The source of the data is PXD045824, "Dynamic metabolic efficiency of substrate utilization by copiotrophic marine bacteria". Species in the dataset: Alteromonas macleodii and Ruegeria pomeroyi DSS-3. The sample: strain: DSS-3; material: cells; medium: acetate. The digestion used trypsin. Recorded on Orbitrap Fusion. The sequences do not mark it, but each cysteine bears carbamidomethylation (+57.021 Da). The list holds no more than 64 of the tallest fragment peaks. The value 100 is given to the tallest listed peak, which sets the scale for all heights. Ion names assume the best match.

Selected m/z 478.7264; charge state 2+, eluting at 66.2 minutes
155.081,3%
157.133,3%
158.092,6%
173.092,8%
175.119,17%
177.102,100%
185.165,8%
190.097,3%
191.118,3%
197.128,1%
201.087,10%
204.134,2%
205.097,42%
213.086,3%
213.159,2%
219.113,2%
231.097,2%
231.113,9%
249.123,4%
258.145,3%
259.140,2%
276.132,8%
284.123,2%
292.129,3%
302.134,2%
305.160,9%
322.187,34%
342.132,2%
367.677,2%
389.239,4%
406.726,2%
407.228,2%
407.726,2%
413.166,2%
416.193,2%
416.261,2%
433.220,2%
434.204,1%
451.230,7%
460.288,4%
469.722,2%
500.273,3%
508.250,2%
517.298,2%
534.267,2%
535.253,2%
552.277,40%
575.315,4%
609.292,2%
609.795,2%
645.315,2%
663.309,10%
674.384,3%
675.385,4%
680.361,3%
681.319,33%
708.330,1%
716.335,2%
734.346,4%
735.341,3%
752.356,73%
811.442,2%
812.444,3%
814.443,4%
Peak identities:
- y1, 175.12
- y2, 322.19
- y3, 451.23
- y4, 552.28
- y5, 681.32
- y6, 752.36
- b2, 205.10
- b3, 276.13
- y1-NH3, 158.09
- y2-NH3, 305.16
- y3-H2O, 433.22
- y3-NH3, 434.20
- y4-H2O, 534.27
- y4-NH3, 535.25
- y5-H2O, 663.31
- y6-H2O, 734.35
- y6-H2O++, 367.68
- a2, 177.10
- precursor-H2O++, 469.72
- int(AE-CO), 173.09
- int(FA-CO), 191.12
- int(AE), 201.09
- int(ET-H2O), 213.09
- int(FA), 219.11
- int(ET), 231.10
- int(AET-H2O), 284.12
- int(AET), 302.13
Leading candidate: GFAETEFR
Conf.: 0.99
PTMs: none; Monoisotopic mass: 955.4399 Da; Precursor mass error: -1.8 ppm; Cleavages seen: 6 of 7; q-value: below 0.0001; Protein: Serine hydroxymethyltransferase (glyA1, Q5LPA8); Location: 379-386; Species: Ruegeria pomeroyi; Residues the ladder does not order: G1-F2